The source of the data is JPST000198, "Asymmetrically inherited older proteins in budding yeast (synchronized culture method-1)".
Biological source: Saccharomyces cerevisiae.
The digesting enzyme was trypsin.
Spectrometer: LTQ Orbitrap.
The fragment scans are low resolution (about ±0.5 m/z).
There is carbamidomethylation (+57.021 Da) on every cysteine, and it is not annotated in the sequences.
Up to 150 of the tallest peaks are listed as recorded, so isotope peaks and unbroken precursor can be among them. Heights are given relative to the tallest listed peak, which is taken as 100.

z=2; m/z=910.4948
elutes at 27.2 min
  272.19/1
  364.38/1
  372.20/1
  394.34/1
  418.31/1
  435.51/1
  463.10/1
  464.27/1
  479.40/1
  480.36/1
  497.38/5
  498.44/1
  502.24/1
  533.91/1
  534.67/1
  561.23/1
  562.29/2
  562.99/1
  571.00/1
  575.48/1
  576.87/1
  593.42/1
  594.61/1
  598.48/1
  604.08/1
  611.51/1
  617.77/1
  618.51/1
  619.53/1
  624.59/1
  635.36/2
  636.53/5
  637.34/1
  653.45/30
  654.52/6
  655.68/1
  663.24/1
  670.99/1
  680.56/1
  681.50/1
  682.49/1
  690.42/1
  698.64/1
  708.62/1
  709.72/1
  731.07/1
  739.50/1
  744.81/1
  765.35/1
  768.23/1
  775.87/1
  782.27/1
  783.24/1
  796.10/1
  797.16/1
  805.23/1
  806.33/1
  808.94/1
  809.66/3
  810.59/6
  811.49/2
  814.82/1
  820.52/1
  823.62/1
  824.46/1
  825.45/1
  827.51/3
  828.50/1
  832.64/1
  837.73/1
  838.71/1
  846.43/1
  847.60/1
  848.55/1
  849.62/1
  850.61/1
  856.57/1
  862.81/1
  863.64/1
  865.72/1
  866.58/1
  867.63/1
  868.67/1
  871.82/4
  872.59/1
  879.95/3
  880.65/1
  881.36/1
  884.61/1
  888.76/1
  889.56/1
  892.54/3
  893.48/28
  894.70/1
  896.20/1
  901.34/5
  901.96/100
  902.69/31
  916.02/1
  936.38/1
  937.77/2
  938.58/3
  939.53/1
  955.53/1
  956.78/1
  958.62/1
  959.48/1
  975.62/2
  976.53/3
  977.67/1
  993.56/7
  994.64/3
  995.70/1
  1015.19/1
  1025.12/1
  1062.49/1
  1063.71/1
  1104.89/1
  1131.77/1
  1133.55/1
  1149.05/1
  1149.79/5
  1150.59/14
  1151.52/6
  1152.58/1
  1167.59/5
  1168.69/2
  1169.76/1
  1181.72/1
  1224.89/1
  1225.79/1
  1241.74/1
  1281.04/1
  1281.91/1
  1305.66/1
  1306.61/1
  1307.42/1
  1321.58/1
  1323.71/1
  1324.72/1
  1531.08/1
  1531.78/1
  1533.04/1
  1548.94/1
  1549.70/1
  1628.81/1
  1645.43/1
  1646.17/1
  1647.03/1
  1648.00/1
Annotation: precursor-H2O²⁺ 901.96, y6 or b7 653.45, y12-NH3 or b13-NH3 1150.59, b11-H2O 993.56, b5 497.38, y8 809.66, b5 iso1 498.44
Call: LNGVIGVDVSGGVETNGVK(+6) - possible
Measured neutral mass: 1818.975 Da